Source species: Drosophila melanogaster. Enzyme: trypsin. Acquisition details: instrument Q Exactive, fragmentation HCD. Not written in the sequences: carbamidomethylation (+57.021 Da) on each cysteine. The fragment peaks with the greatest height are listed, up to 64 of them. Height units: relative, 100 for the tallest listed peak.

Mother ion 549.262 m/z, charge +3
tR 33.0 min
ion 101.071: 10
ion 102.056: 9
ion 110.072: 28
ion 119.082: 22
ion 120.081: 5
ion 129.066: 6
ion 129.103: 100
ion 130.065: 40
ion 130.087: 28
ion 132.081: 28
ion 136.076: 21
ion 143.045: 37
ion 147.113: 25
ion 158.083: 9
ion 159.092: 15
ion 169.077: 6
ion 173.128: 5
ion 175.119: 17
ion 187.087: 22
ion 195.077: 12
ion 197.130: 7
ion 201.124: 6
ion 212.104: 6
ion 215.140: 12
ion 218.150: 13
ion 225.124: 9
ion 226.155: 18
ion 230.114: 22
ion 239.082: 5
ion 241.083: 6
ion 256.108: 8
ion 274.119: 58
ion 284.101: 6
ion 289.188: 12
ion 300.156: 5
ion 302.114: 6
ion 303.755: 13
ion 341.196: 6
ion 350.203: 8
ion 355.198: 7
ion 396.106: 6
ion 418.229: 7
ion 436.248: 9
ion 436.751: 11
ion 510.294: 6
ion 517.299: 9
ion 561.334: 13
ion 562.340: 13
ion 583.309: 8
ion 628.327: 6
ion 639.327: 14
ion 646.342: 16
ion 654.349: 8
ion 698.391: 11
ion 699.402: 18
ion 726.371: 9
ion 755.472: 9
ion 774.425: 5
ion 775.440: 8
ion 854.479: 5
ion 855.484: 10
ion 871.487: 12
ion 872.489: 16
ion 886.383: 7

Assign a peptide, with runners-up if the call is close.
DWTQEDPKEVEAAK - 99%

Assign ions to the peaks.
y1 (147.113), y2 (218.150), y3 (289.188), y4 (418.229), y5 (517.299), y6 (646.342), y8 (871.487), y8++ (436.248), b2 (302.114), y1-H2O (129.103), y1-NH3 (130.087), y2-NH3 (201.124), y6-H2O (628.327), b2-H2O (284.101), a2 (274.119), int. VEA (300.156), int. PKE (355.198), int. PKEVE (583.309), int. PKEVEA (654.349), Imm-Q (101.071), Imm-E (102.056), Imm-W (159.092)

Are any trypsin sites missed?
1 missed: after K8.

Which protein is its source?
Succinate--CoA ligase [ADP-forming] subunit beta, mitochondrial (ScsbetaA, Q95U38), residues 279 to 292.